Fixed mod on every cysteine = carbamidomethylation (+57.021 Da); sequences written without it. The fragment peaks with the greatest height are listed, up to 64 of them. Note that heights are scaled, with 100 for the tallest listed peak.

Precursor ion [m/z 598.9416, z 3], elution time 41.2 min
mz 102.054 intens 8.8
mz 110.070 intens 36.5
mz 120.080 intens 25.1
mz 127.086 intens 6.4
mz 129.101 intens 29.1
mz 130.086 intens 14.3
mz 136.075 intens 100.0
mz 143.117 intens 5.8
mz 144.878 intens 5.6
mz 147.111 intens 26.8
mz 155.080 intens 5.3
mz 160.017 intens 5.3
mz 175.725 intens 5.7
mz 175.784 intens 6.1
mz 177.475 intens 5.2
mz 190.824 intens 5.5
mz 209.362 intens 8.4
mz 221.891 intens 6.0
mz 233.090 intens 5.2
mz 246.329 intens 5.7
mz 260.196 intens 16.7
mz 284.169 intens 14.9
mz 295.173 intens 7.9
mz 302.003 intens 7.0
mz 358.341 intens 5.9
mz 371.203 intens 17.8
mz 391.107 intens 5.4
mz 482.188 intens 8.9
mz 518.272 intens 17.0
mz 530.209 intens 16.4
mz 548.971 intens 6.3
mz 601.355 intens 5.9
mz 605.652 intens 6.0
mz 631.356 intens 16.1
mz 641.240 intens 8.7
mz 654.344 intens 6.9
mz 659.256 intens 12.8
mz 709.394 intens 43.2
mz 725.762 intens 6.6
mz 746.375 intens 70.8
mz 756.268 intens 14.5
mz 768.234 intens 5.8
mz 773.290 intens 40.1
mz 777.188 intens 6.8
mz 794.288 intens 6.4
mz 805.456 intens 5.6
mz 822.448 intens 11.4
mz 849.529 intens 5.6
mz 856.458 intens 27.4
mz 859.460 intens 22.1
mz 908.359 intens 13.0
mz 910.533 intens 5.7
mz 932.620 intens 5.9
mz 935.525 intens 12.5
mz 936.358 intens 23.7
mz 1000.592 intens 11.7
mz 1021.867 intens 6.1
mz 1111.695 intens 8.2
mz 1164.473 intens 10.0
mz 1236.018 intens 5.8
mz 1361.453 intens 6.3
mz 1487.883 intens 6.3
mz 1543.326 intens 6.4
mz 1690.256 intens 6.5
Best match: [Acetyl]-KDDEENYLDLFSHK, secure
Formula: C79H115N19O29
Calculated monoisotopic mass: 1793.8108 Da
Bonds covered: 10 of 13
Measured neutral mass: 1793.803 Da
Order taken from the database: K1-E4
Matched peaks: imm. E at 102.054; imm. H at 110.070; imm. F at 120.080; y1-H2O at 129.101; y1-NH3 at 130.086; imm. Y at 136.075; a1 at 143.117; y1 at 147.111; y2 at 284.169; y3 at 371.203; y4 at 518.272; b4 at 530.209; y5 at 631.356; b5-H2O at 641.240; b5 at 659.256; y6 at 746.375; b6-NH3 at 756.268; b6 at 773.290; y7 at 859.460; a7 at 908.359; b7 at 936.358; b9 at 1164.473

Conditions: Sampled organism(s): Homo sapiens. Proteolysis: trypsin. The method of fragmentation was HCD.